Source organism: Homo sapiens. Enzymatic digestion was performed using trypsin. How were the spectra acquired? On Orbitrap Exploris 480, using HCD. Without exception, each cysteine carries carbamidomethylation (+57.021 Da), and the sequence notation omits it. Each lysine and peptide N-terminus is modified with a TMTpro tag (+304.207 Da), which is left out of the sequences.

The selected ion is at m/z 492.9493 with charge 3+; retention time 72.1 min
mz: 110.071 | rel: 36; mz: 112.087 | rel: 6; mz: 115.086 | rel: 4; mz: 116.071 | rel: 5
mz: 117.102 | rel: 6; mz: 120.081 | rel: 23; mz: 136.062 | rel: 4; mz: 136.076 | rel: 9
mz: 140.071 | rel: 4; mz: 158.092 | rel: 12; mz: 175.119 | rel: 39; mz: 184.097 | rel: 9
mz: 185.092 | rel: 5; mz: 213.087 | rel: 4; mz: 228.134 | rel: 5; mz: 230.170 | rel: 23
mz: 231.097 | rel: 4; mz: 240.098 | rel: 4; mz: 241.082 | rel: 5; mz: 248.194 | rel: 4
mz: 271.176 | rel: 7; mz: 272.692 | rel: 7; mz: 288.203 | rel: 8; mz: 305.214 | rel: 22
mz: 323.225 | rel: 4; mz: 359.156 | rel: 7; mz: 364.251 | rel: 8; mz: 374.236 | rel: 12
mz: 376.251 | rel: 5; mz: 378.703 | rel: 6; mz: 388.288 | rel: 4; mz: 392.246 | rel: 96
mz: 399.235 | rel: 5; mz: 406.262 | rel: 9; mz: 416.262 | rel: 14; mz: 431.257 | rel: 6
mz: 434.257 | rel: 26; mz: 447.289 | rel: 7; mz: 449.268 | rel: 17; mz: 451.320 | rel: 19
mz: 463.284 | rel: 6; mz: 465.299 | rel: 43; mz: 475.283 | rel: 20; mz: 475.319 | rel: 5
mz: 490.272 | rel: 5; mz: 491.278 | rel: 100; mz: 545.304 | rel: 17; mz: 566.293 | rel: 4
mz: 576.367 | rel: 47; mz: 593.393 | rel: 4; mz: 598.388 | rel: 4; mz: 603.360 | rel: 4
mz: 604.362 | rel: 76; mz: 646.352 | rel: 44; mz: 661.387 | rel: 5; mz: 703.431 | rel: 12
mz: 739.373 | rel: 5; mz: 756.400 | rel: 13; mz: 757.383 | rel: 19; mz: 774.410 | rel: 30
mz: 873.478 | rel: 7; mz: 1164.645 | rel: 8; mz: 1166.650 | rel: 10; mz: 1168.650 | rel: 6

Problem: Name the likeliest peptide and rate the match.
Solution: EGIVQTEQIR
ID confidence: almost certain

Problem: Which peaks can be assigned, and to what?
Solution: {"175.119": "y(1)", "288.203": "y(2)", "416.262": "y(3)", "545.304": "y(4)", "646.352": "y(5)", "774.410": "y(6)", "873.478": "y(7)", "434.257": "b(1)", "491.278": "b(2)", "604.362": "b(3)", "703.431": "b(4)", "158.092": "y(1)-NH3", "271.176": "y(2)-NH3", "399.235": "y(3)-NH3", "756.400": "y(6)-H2O", "757.383": "y(6)-NH3", "378.703": "y(6)-H2O²⁺", "406.262": "a(1)", "463.284": "a(2)", "576.367": "a(3)", "213.087": "internal TE-H2O", "228.134": "internal VQ", "231.097": "internal TE", "359.156": "internal QTE", "112.087": "immonium R-NH3", "305.214": "intact tag"}

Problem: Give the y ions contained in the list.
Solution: y1, y2, y3, y4, y5, y6 and y7.